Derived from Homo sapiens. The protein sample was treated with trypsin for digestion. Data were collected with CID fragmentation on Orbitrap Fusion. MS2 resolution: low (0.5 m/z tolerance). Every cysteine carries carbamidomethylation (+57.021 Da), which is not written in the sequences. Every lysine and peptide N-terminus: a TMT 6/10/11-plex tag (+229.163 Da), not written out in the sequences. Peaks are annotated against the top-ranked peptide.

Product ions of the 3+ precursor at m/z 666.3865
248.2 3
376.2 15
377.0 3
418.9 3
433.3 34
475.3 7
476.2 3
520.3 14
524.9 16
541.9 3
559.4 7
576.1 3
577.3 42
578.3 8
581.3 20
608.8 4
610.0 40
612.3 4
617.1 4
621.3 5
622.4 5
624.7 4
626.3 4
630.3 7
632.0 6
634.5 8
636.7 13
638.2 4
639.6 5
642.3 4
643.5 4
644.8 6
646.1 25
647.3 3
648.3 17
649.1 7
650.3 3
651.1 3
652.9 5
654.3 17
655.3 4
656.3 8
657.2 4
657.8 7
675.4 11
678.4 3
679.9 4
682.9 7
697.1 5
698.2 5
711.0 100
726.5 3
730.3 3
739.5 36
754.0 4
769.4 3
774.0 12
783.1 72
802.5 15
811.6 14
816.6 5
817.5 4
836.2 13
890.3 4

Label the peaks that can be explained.
376.2,y1+
433.3,y2+
520.3,y3+
524.9,y9++ or b7++
577.3,y4+
578.3,y4+ isotope
581.3,y10++ or b8++
610.0,b9++
648.3,y5+
649.1,y5+ isotope
675.4,b10++
711.0,b11++
739.5,b12++
774.0,b13-H2O++
783.1,b13++
802.5,b14-H2O++
811.6,b14++

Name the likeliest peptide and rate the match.
HPVCLLVLGMAGSGK
Assignment confidence: high
Next best: none in contention

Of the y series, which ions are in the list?
y1, y2, y3, y4 and y5.

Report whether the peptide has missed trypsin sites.
Missed cleavages: none.

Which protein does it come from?
GPN-loop GTPase 1 (GPN1, Q9HCN4), residues 18 to 32.

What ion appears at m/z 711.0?
The m/z 711.0 peak is b11++, meaning the first 11 residues (HPVCLLVLGMA), charge 2+.